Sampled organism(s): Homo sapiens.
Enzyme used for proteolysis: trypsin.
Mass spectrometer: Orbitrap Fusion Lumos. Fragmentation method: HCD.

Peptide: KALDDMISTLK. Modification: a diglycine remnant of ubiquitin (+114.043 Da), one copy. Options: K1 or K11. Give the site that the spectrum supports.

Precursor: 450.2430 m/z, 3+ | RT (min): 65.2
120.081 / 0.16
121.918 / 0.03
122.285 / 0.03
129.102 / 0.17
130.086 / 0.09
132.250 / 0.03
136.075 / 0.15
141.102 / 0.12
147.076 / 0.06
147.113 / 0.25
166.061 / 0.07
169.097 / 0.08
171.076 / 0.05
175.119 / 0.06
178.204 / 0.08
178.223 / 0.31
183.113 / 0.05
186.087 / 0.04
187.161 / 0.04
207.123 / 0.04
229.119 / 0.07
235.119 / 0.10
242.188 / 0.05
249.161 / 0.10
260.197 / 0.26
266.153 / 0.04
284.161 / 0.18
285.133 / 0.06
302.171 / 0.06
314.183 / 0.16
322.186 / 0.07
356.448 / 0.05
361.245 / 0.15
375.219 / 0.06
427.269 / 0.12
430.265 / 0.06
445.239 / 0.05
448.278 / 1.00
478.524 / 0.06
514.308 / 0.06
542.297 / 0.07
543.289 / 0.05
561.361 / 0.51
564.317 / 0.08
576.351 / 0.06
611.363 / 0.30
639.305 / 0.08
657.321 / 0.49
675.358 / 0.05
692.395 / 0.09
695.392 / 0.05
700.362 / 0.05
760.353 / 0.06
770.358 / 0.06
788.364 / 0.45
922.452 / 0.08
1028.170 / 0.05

Position of the modification: K1. Written out: K[+114.0429]ALDDMISTLK. The ion evidence from y4 at 448.278, y5 at 561.361 and b5 at 657.321 matches a modified K1 and not a modification on K11.

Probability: 99%
Assigned peaks: y1-H2O = 129.102, y1-NH3 = 130.086, y1 = 147.113, internal LD = 229.119, y2-H2O = 242.188, y2 = 260.197, internal IST-H2O = 284.161, internal IST = 302.171, b2 = 314.183, y3 = 361.245, b3 = 427.269, y4-H2O = 430.265, y4 = 448.278, b4 = 542.297, y5 = 561.361, b5-H2O = 639.305, b5 = 657.321, y6 = 692.395, b6-H2O = 770.358, b6 = 788.364, y8 = 922.452